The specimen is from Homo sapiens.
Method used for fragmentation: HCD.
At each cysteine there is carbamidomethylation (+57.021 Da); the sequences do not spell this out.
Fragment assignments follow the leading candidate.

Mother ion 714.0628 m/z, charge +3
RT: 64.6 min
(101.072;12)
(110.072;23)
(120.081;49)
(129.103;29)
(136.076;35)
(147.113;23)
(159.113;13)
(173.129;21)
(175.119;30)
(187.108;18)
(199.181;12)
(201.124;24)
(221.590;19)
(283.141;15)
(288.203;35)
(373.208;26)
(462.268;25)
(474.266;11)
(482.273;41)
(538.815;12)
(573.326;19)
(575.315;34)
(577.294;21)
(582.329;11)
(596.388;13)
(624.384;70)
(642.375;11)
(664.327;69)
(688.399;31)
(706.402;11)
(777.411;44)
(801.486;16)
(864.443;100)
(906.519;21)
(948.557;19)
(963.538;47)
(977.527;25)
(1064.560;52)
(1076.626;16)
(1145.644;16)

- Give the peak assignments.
  101.072 imm(Q) | 173.129 internal-LS-CO | 175.119 y1 | 201.124 internal-LS | 283.141 internal-PGQ | 288.203 y2 | 462.268 y4 | 482.273 b10++ | 538.815 b11++ | 573.326 b12-H2O++ | 577.294 y5 | 582.329 b12++ | 596.388 a6 | 624.384 b6 | 664.327 y6 | 777.411 y7 | 864.443 y8 | 906.519 b9 | 963.538 b10 | 977.527 y9 | 1064.560 y10 | 1076.626 b11 | 1145.644 b12-H2O

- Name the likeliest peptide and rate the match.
  SALRPVPGQGLSLSISDSSIR
Certainty: 99%

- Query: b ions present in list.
  b6, b9, b10, b11 and b12.